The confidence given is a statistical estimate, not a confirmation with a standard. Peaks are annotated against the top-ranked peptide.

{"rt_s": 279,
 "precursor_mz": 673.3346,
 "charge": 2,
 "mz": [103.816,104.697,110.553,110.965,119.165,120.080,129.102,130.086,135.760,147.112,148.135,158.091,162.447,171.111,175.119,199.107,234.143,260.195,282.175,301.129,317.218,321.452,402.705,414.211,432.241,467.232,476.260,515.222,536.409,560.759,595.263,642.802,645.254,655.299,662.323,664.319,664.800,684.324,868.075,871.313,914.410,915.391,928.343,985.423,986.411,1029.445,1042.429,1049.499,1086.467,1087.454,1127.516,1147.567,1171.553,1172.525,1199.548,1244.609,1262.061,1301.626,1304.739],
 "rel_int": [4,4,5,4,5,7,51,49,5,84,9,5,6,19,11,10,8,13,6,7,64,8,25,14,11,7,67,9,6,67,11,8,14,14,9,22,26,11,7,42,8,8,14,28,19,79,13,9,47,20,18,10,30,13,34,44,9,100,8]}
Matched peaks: 129.102 [y(1)-H2O] | 130.086 [y(1)-NH3] | 147.112 [y(1)] | 171.111 [a(2)] | 199.107 [b(2)] | 260.195 [y(2)] | 317.218 [y(3)] | 432.241 [y(4)] | 467.232 [y(8)++] | 515.222 [b(9)++] | 662.323 [y(6)] | 664.319 [prec-H2O++] | 684.324 [b(6)] | 914.410 [b(8)] | 1029.445 [b(9)] | 1086.467 [b(10)] | 1147.567 [y(10)] | 1171.553 [a(11)] | 1199.548 [b(11)] | 1244.609 [y(11)]
Peptide candidates: {"TPVDRDTEDGLK": "99%"}
Mass error: +1.9 ppm
Intensity explained: 48%
Cleavages seen: 8 of 11
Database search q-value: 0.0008
Residues whose order the peaks leave open: V3-D4, R5-D6, T7-E8

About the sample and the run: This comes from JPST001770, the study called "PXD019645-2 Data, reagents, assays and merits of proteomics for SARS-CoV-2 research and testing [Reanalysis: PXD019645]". Cleavage enzyme: trypsin. Instrument of acquisition: Orbitrap Fusion Lumos.